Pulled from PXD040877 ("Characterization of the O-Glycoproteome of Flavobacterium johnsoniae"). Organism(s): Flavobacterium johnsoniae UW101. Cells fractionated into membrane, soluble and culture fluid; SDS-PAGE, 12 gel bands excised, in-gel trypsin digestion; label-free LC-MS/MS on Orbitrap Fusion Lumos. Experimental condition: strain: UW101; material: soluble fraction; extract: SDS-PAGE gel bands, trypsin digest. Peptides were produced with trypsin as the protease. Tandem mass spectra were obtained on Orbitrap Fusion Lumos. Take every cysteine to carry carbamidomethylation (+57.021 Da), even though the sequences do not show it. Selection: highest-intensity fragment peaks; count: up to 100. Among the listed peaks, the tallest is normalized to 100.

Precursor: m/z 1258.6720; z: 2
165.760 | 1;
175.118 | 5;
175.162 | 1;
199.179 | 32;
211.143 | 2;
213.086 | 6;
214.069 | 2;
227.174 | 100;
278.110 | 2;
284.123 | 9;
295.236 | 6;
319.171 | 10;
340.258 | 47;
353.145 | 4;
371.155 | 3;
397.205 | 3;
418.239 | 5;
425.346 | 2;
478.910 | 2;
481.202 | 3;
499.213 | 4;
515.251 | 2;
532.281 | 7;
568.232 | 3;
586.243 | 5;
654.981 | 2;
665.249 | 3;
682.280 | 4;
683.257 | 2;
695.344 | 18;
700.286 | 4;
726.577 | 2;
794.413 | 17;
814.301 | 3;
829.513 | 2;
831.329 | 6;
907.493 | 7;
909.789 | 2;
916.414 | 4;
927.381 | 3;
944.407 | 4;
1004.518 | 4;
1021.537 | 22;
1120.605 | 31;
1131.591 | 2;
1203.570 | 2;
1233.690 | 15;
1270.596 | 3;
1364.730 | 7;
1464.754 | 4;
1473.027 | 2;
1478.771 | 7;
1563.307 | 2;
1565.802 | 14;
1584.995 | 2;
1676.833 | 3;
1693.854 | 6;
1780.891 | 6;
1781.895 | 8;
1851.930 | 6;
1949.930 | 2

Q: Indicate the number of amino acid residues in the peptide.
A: It has 23 residues.

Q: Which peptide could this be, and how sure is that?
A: ILLIPDASQSNMIVNIVYNVGSR (0.99)

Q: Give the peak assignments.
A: 175.118 = y1 | 199.179 = a2 | 211.143 = IP internal | 213.086 = PD internal | 227.174 = b2 | 278.110 = YN internal | 284.123 = PDA internal | 319.171 = y3 | 340.258 = b3 | 371.155 = PDAS internal | 397.205 = IPDA internal | 418.239 = y4 | 499.213 = PDASQ internal | 515.251 = y5-NH3 | 532.281 = y5 | 586.243 = PDASQS internal | 695.344 = y6 | 794.413 = y7 | 907.493 = y8 | 1004.518 = y9-NH3 | 1021.537 = y9 | 1120.605 = y10 | 1233.690 = y11 | 1364.730 = y12 | 1478.771 = y13 | 1565.802 = y14 | 1676.833 = y15-NH3 | 1693.854 = y15 | 1780.891 = y16 | 1781.895 = y16 isotope | 1851.930 = y17 | 1949.930 = y18-NH3

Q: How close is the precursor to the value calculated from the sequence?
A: Theoretical m/z = 1258.6807, thus error = -6.9 ppm.

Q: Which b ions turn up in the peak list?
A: b2 and b3.

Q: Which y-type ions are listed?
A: y1, y3, y4, y5, y6, y7, y8, y9, y10, y11, y12, y13, y14, y15, y16 and y17.